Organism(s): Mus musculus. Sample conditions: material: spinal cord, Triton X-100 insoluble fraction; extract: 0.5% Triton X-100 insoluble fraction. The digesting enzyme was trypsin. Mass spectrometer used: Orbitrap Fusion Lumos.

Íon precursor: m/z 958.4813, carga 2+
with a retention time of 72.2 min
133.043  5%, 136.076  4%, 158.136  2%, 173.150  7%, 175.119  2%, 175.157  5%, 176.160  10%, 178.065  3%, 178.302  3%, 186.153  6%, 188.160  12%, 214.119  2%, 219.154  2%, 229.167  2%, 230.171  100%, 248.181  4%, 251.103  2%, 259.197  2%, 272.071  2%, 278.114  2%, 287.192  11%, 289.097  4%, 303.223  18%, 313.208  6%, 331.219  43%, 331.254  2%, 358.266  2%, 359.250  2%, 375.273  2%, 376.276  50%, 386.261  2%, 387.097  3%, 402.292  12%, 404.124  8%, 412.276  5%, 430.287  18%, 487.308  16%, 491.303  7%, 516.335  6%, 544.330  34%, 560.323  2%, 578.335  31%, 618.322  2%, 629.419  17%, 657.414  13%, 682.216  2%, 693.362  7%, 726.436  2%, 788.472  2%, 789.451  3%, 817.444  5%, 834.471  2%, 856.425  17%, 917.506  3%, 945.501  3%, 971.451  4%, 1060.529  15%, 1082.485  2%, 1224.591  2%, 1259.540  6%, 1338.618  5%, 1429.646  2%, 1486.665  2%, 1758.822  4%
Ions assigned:
376.276 → y1 +K[TMT6plex]
491.303 → y2 +D
578.335 → y3 +S
693.362 → y4 +D
856.425 → y5 +Y
971.451 → y6 +D
1259.540 → y8 +C[Carbamidomethyl]Q
1429.646 → y10 +GI
1486.665 → y11 +G
331.219 → b1 +[TMT6plex]-T
430.287 → b2 +V
487.308 → b3 +G
544.330 → b4 +G
657.414 → b5 +I
817.444 → b6 +C[Carbamidomethyl]
945.501 → b7 +Q
1060.529 → b8 +D
1338.618 → b10 +YD
358.266 → y1-H2O
359.250 → y1-NH3
560.323 → y3-H2O
1082.485 → y7-NH3
412.276 → b2-H2O
303.223 → a1
402.292 → a2
516.335 → a4
629.419 → a5
789.451 → a6
917.506 → a7
214.119 → internal VGG
289.097 → internal C[Carbamidomethyl]Q
404.124 → internal C[Carbamidomethyl]QD
133.043 → imm(C(cam))
136.076 → imm(Y)
230.171 → whole tag
Plausible peptides:
  [TMT6plex]-TVGGIC[Carbamidomethyl]QDYDSDK[TMT6plex]: 99%
Mods: a TMT 6/10/11-plex tag on the N-terminus, carbamidomethylation on C6 and a TMT 6/10/11-plex tag on K13; Formula: C75[13C]8H132N18[15N]2O29S; Monoisotopic mass: 1914.9399 Da; Matched intensity: 81%; Backbone bonds with an ion: 12 of 12; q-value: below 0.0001; Source protein: Copine-6 (Cpne6, Q9Z140); Protein's organism: Mus musculus; Precursor neutral mass: 1914.948 Da; Residues whose order the peaks leave open: none